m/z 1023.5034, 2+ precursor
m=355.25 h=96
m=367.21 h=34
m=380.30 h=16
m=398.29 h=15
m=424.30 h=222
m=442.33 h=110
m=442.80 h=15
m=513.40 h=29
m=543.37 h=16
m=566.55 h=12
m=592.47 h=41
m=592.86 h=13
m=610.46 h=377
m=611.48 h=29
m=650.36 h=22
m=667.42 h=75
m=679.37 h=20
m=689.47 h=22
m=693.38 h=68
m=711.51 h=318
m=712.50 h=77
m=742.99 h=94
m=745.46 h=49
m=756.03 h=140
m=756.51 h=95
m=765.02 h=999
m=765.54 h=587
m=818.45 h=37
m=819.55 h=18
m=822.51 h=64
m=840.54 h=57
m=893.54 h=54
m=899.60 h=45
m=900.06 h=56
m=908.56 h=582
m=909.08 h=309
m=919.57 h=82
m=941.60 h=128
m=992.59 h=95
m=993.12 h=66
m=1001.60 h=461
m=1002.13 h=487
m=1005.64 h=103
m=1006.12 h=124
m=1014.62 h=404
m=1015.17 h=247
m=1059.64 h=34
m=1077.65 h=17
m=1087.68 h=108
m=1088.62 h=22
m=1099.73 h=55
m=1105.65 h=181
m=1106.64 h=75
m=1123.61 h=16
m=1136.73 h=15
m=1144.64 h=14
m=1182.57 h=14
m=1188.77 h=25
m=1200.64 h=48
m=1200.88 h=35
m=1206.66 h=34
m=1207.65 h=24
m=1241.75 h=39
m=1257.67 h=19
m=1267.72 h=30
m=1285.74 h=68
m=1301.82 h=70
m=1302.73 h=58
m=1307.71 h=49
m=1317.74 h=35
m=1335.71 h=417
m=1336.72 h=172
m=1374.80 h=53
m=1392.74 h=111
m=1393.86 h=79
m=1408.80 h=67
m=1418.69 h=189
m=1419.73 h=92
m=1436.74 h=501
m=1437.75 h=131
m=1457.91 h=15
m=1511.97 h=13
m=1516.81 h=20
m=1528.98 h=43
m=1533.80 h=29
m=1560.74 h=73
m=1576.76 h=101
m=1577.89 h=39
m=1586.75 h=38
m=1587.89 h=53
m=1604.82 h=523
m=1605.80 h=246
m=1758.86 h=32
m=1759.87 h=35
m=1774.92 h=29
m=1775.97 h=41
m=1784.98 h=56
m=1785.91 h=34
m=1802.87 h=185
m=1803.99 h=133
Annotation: 442.33 -> y4 | 513.40 -> y5 | 610.46 -> y6 | 711.51 -> y7 | 840.54 -> y8 | 941.60 -> y9 | 1099.73 -> y11 | 1200.64 -> y12 | 1301.82 -> y13 | 1528.98 -> y15 | 765.02 -> y15^2+ | 908.56 -> y18^2+ | 745.46 -> b7 | 1105.65 -> b11 | 1206.66 -> b12 | 1335.71 -> b13 | 1436.74 -> b14 | 1533.80 -> b15 | 1604.82 -> b16 | 1802.87 -> b18 | 424.30 -> y4-H2O | 592.47 -> y6-H2O | 756.03 -> y15-H2O^2+ | 1087.68 -> b11-H2O | 1188.77 -> b12-H2O | 1317.74 -> b13-H2O | 1418.69 -> b14-H2O | 1516.81 -> b15-NH3 | 1586.75 -> b16-H2O | 1587.89 -> b16-NH3 | 1784.98 -> b18-H2O | 818.45 -> a8 | 919.57 -> a9 | 1307.71 -> a13 | 1408.80 -> a14 | 1576.76 -> a16 | 1774.92 -> a18 | 1014.62 -> parent-H2O^2+ | 611.48 -> y6 isotope | 712.50 -> y7 isotope | 1106.64 -> b11 isotope | 1207.65 -> b12 isotope | 1302.73 -> y13 isotope | 1336.72 -> b13 isotope | 1437.75 -> b14 isotope | 1605.80 -> b16 isotope | 1803.99 -> b18 isotope
Candidate peptides:
1) TEATDARTTSATETPAPTPK | 0.99
PTMs: none; Calculated mass: 2044.9913 Da; Intensity explained: 63%; Cleavages seen: 12 of 19; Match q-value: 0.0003; From protein: Dihydrolipoamide acetyltransferase component of pyruvate dehydrogenase complex (BAE27_02755, A0A1E7YQM2); Position in protein: 85-104; Protein's organism: Acidithiobacillus caldus

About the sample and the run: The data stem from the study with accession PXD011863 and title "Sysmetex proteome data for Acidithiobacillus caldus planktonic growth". The material is from Acidithiobacillus caldus. Sample details: material: planktonic cells. The digest was prepared with trypsin. Instrument | LTQ Orbitrap Elite. The fragment scans are low resolution (about ±0.5 m/z).